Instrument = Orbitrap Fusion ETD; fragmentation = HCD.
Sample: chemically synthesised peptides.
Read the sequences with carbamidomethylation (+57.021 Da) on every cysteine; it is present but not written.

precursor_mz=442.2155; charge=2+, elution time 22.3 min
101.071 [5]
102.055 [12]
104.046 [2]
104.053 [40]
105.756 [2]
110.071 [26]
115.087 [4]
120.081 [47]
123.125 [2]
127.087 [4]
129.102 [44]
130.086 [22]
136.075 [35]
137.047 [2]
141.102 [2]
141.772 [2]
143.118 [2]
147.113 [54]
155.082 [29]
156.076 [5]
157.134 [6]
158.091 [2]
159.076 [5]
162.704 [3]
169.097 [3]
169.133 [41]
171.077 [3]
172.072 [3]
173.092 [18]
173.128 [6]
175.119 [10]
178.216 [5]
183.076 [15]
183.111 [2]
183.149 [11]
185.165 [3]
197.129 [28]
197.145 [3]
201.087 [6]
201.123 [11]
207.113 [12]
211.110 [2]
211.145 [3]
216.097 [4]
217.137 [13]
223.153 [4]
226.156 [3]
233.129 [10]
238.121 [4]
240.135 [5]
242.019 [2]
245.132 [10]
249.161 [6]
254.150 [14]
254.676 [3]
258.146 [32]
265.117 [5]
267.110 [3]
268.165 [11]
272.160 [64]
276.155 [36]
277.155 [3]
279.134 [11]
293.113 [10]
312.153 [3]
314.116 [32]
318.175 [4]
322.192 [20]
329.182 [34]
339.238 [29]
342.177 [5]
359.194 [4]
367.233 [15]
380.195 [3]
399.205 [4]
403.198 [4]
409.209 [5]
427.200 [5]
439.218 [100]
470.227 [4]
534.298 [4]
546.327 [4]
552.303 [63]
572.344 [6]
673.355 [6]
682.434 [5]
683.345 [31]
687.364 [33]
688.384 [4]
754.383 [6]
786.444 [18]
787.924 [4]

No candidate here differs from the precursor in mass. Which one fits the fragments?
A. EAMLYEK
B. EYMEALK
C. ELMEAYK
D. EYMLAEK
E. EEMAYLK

A = EAMLYEK. Count the b and y ions that match: 8 for A, 3 for B, 2 for C, 4 for D and 2 for E.

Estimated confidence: very strong, 99%
Fragment annotation:
102.055 a1
104.053 immonium M
129.102 y1-H2O
130.086 y1-NH3
136.075 immonium Y
147.113 y1
173.092 a2
183.076 b2-H2O
201.087 b2
217.137 int ML-CO
245.132 int ML
249.161 int LY-CO
258.146 y2-H2O
265.117 int YE-CO
276.155 y2
277.155 int LY
293.113 int YE
314.116 b3-H2O
342.177 y5^2
427.200 b4-H2O
439.218 y3
534.298 y4-H2O
552.303 y4
683.345 y5
754.383 y6